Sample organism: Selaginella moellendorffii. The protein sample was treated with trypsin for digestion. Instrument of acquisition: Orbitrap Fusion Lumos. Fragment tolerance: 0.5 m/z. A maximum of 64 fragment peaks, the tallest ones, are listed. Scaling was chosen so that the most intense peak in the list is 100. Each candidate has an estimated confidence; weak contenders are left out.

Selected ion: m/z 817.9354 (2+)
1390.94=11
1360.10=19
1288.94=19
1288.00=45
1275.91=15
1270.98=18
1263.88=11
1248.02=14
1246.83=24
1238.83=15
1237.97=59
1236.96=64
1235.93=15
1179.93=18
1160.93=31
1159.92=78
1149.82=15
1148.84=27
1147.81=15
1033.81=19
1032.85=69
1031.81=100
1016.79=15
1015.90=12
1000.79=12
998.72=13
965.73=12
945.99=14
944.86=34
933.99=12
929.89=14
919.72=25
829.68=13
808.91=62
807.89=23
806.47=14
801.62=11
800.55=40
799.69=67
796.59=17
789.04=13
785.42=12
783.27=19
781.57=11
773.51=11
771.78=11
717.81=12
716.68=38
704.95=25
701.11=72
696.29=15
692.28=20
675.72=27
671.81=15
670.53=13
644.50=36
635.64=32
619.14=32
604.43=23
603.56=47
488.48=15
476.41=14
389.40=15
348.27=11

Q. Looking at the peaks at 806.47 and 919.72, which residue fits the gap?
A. Between the peaks lies a gap of 113.25, matching leucine or isoleucine (L/I), for which the residue mass is 113.08.

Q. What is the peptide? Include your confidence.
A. AYIQQSDLLDVLEK, probability 99%

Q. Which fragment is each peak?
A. 389.40 is y3 +LEK, 488.48 is y4 +V, 603.56 is y5 +D, 716.68 is y6 +L, 829.68 is y7 +L, 944.86 is y8 +D, 1031.81 is y9 +S, 1159.92 is y10 +Q, 1288.00 is y11 +Q, 644.50 is y11^2, 701.11 is y12^2 +I, 476.41 is b4, 806.47 is b7 +QSD, 919.72 is b8 +L, 1147.81 is b10 +LD, 1246.83 is b11 +V, 808.91 is precursor-H2O^2, 604.43 is y5 iso1, 717.81 is y6 iso1, 945.99 is y8 iso1, 1160.93 is y10 iso1, 1248.02 is b11 iso1, 1288.94 is y11 iso1

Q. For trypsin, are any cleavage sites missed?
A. There are none.

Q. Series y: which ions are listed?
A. y3, y4, y5, y6, y7, y8, y9, y10, y11 and y12.